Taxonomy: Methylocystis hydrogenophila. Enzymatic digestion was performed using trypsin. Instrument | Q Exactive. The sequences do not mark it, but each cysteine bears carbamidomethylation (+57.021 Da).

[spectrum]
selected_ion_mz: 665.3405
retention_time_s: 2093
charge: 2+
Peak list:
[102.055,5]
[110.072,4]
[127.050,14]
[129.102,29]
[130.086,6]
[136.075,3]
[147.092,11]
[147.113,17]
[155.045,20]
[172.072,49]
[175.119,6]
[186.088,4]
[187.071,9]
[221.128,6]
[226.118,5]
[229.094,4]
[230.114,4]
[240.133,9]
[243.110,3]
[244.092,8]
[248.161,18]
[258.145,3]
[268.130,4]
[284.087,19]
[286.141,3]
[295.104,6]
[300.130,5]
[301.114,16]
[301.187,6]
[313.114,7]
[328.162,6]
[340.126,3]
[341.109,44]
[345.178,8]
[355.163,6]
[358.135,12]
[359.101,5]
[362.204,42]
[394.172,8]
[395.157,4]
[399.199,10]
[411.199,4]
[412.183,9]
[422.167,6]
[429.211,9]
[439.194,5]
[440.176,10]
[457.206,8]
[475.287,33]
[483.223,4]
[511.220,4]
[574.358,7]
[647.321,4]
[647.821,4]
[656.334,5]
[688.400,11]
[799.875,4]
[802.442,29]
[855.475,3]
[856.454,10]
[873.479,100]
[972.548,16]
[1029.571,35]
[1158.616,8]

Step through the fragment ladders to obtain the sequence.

In neutral form, the 2+ precursor at m/z 665.3405 has a mass of 1328.666 Da.

y series, read from the C-terminus, starting from water plus a proton (19.018):
y1 147.113: +128.095 = K
y2 248.161: +101.048 = T
y3 362.204: +114.043 = N
y4 475.287: +113.083 = L/I
y5 574.358: +99.071 = V
y6 688.400: +114.042 = N
y7 802.442: +114.042 = N
y8 873.479: +71.037 = A
y9 972.548: +99.069 = V
y10 1029.571: +57.023 = G
y11 1158.616: +129.045 = E
Interval from the last y ion to the full peptide (MH+): 171.06 = a gap consistent with G + N

Series: b; read from: N-terminus; start: a proton (1.007):
b2 172.072: +171.065 = a gap consistent with G + N
b3 301.114: +129.042 = E
b4 358.135: +57.021 = G
b5 457.206: +99.071 = V

These singly charged ions give only part of the sequence: (171.065 Da)EGVANNVLNTK. L stands for leucine or isoleucine, which have the same mass.

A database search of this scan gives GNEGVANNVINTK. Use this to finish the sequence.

171.065 = GN (calculated 171.064)
Calculated mass 1328.668 Da; observed 1328.666 Da.

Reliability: almost certain
Matched peaks:
m/z 102.055: imm(E)
m/z 129.102: y1-H2O
m/z 130.086: y1-NH3
m/z 147.113: y1
m/z 155.045: b2-NH3
m/z 172.072: b2
m/z 186.088: internal-AN
m/z 187.071: internal-EG
m/z 229.094: internal-NN
m/z 244.092: internal-NE
m/z 248.161: y2
m/z 268.130: internal-EGV-H2O
m/z 284.087: b3-NH3
m/z 286.141: internal-EGV
m/z 300.130: internal-ANN
m/z 301.114: b3
m/z 328.162: internal-NNV
m/z 340.126: b4-H2O
m/z 341.109: b4-NH3
m/z 345.178: y3-NH3
m/z 358.135: b4
m/z 362.204: y3
m/z 399.199: internal-VANN
m/z 429.211: a5
m/z 439.194: b5-H2O
m/z 440.176: b5-NH3
m/z 457.206: b5
m/z 475.287: y4
m/z 511.220: b6-NH3
m/z 574.358: y5
m/z 656.334: p-H2O²⁺
m/z 688.400: y6
m/z 802.442: y7
m/z 855.475: y8-H2O
m/z 856.454: y8-NH3
m/z 873.479: y8
m/z 972.548: y9
m/z 1029.571: y10
m/z 1158.616: y11